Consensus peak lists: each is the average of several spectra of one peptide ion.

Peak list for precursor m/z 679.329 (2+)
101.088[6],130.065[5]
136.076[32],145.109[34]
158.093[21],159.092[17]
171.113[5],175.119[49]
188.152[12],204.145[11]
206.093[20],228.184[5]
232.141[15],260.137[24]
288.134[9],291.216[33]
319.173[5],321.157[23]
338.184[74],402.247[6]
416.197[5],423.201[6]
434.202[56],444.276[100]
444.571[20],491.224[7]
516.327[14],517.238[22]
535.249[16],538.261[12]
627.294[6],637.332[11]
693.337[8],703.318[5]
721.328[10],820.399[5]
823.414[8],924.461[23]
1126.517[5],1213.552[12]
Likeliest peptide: (+144.10)-SSDTWVAEYR - 0.99
Mods: an iTRAQ 4-plex tag on the N-terminus
Formula: C57[13C]3H88N15[15N]O20
Stretches of unproven order: A7-E8
Peak identities:
- 136.076: Imm-Y
- 145.109: tag ion
- 158.093: y(1)-NH3
- 159.092: Imm-W
- 171.113: int. VA
- 175.119: y(1)
- 204.145: a(1)
- 232.141: b(1)
- 260.137: int. TW-CO
- 288.134: int. TW
- 319.173: b(2)
- 321.157: y(2)-NH3
- 338.184: y(2)
- 434.202: b(3)
- 517.238: b(4)-H2O
- 535.249: b(4)
- 538.261: y(4)
- 637.332: y(5)
- 693.337: a(5)
- 703.318: b(5)-H2O
- 721.328: b(5)
- 820.399: b(6)
- 823.414: y(6)
- 924.461: y(7)
- 1126.517: y(9)

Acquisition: Biological source: Arabidopsis thaliana. Fragmentation = HCD.